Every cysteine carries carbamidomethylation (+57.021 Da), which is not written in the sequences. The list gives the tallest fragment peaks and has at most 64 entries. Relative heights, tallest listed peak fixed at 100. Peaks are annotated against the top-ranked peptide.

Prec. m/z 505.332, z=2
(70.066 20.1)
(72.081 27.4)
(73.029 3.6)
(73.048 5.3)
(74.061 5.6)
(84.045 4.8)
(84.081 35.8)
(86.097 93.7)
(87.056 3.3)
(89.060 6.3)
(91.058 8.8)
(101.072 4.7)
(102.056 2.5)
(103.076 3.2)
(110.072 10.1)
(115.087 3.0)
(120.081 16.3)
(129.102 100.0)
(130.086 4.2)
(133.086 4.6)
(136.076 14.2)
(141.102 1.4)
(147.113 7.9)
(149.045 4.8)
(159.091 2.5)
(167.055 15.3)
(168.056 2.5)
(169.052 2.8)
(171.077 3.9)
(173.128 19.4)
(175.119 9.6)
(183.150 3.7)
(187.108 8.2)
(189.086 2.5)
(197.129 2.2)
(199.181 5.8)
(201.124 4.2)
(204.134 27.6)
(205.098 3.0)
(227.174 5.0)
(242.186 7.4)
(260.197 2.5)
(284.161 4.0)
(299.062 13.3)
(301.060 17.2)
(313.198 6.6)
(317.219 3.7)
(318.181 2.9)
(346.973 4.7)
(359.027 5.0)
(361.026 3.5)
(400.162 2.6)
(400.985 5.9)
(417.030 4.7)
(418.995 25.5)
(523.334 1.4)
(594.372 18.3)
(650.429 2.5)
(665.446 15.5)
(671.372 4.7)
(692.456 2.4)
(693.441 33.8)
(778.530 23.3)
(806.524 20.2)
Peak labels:
  129.10 a1
  86.10 imm. L/I
  84.08 imm. K-17
  693.44 b6
  204.13 y2
  72.08 imm. V
  778.53 a7
  806.52 b7
  70.07 imm. P
  594.37 b5
  665.45 a6
  187.11 y2-17
  242.19 int. IK
  313.20 b2
  317.22 y3
  523.33 b4
Ranked matches:
* (carb)-LRPIAVIKG: 0.75
* another sequence or form: 0.25
Measured neutral mass: 1008.649 Da

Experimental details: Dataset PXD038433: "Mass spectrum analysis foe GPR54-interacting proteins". The sample derives from Mus musculus. Anti-Gpr54 co-IP from RAW264.7 whole-cell lysates; on-bead urea/DTT/iodoacetamide, trypsin digestion; nanoLC C18 (15 cm MagicC18) 100 min acetonitrile gradient; Q Exactive data-dependent top-10 MS/MS; Proteome Discoverer label-free search. The sample: strain: RAW264.7; material: macrophage cell line whole-cell lysate; time: 20 minutes; extract: anti-Gpr54 immunoprecipitation, on-bead tryptic digest. Protease: trypsin. MS instrument: Q Exactive | fragmentation: HCD.